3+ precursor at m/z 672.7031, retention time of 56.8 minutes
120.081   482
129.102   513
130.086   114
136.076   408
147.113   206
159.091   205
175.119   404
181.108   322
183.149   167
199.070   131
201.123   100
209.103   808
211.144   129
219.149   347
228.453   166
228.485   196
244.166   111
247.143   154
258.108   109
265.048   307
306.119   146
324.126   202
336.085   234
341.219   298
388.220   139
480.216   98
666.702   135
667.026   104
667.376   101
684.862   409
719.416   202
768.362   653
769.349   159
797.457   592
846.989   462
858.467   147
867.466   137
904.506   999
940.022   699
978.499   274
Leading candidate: HADVGVALLANAPERVVER
Certainty: 0.90
Modified residues: none | Chemical formula: C87H146N28O27 | Mass error: -1.9 ppm | Cleavages seen: 7 of 18 | From protein: Endoplasmic reticulum transmembrane helix translocase (ATP13A1, Q9HD20) | Protein positions: 874-892 | Species: Homo sapiens | Precursor neutral mass: 2015.087 Da | Stretches of unproven order: A7-E18
Matched peaks: 904.506 is y17++, 209.103 is b2, 940.022 is y18++, 797.457 is y15++, 846.989 is y16++, 175.119 is y1, 181.108 is a2, 341.219 is GVAL internal, 324.126 is b3, 719.416 is y13++, 306.119 is b3-H2O, 867.466 is y7-NH3, 666.702 is precursor-H2O+++, 667.026 is precursor-NH3+++, 480.216 is b5

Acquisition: Material from Homo sapiens was analysed. Proteolysis was carried out with trypsin. Measured on Orbitrap Exploris 480 (HCD).